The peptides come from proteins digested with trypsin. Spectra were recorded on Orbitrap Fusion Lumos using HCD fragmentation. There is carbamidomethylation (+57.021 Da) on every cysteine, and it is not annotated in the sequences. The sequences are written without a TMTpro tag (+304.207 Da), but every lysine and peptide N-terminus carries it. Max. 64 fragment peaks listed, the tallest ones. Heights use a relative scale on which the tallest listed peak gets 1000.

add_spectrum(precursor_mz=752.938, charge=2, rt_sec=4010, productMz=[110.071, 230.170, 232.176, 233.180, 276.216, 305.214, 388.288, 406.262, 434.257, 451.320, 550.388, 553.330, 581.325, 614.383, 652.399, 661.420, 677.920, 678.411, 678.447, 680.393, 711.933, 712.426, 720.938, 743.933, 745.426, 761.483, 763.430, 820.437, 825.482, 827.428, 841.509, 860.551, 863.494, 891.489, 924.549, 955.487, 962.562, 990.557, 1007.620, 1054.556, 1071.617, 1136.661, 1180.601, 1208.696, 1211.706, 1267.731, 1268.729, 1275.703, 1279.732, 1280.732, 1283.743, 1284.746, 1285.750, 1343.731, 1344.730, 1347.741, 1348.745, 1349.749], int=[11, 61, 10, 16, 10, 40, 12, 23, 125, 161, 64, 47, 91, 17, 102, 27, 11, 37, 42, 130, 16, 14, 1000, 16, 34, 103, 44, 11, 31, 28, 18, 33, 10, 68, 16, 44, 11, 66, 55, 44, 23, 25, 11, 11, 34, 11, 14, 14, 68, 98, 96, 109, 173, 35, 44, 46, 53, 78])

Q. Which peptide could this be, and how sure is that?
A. EFVM[Oxidation]QVK - 99%

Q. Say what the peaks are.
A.
parent-CH4SO++ 720.938
y1+ 451.320
b3+ 680.393
b1+ 434.257
y4-CH4SO+ 761.483
a3+ 652.399
b2+ 581.325
b5-CH4SO+ 891.489
b6-CH4SO+ 990.557
y2+ 550.388
y6-CH4SO+ 1007.620
a2+ 553.330
b6+ 1054.556
b5+ 955.487
b4-CH4SO+ 763.430
y3+ 678.447
tag ion 305.214
y5-CH4SO+ 860.551
y4+ 825.482
b4+ 827.428
y3-NH3+ 661.420
a1+ 406.262
y6+ 1071.617
parent-H2O++ 743.933
y5+ 924.549

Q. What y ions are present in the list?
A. y1, y2, y3, y4, y5 and y6.